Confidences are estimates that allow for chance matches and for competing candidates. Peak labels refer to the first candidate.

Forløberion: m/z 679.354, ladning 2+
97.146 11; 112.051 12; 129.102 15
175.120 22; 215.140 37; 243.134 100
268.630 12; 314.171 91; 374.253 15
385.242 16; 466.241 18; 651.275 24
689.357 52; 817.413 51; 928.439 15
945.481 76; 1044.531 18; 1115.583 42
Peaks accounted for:
- y1, 175.120
- y3, 374.253
- y6, 689.357
- y7, 817.413
- y8, 945.481
- y9, 1044.531
- y10, 1115.583
- b2, 243.134
- b3, 314.171
- y8-NH3, 928.439
- a2, 215.140
Sequences that fit:
  IEAVQQAEDAKR | 99%
Modified residues: none
Formula: C56H96N18O21
Calculated monoisotopic mass: 1356.6997 Da
Matched intensity: 83%
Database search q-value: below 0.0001
Taxon: Paracoccus denitrificans
Observed mass: 1356.693 Da

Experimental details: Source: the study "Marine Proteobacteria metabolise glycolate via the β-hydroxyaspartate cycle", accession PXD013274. Sample from Paracoccus denitrificans PD1222. Experimental condition: strain: PD1222; material: cells; time: mid-exponential phase; extract: SDS lysate, tryptic peptides (SP3). Enzymatic digestion was performed using trypsin. Instrument for these spectra: Q Exactive.